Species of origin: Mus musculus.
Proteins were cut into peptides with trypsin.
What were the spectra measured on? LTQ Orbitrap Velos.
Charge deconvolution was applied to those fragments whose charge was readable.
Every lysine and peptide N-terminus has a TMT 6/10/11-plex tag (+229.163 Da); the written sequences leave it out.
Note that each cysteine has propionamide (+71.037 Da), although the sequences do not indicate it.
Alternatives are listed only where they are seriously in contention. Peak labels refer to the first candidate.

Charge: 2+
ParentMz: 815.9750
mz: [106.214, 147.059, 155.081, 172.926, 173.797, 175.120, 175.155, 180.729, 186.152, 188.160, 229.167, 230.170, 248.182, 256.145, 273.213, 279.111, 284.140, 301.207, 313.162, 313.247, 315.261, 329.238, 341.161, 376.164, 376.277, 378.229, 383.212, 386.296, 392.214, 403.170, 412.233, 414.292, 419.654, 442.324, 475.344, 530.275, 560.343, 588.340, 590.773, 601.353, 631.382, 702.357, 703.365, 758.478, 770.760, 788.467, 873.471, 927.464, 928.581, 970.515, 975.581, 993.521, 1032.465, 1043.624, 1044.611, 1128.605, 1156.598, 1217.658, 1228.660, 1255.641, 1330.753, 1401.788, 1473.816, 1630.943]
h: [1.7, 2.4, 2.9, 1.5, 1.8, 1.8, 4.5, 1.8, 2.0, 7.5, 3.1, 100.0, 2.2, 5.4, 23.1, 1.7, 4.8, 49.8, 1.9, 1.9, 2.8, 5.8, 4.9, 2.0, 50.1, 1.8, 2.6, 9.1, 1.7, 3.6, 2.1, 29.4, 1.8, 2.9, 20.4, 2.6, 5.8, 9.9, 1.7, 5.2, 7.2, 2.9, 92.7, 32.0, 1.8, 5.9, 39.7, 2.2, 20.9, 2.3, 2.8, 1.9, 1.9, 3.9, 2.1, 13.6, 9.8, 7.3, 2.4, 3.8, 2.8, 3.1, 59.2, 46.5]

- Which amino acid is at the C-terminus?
  K, that is, lysine.

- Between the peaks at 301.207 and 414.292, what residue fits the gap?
  Gap: 113.085 | Match: leucine or isoleucine (L/I) | Residue mass: 113.084

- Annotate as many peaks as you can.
  376.28: y1; 475.34: y2; 758.48: y4; 928.58: y6; 1217.66: y8; 1330.75: y9; 301.21: b1; 414.29: b2; 588.34: b3; 703.37: b4; 873.47: b6; 970.52: b7; 1156.60: b8; 273.21: a1; 386.30: a2; 560.34: a3; 1128.61: a8; 1630.94: p; 155.08: internal GP; 256.15: internal PW-CO; 284.14: internal PW; 341.16: internal GPW; 230.17: intact tag

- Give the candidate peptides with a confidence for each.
  ALCDLGPWVK - very high, 99%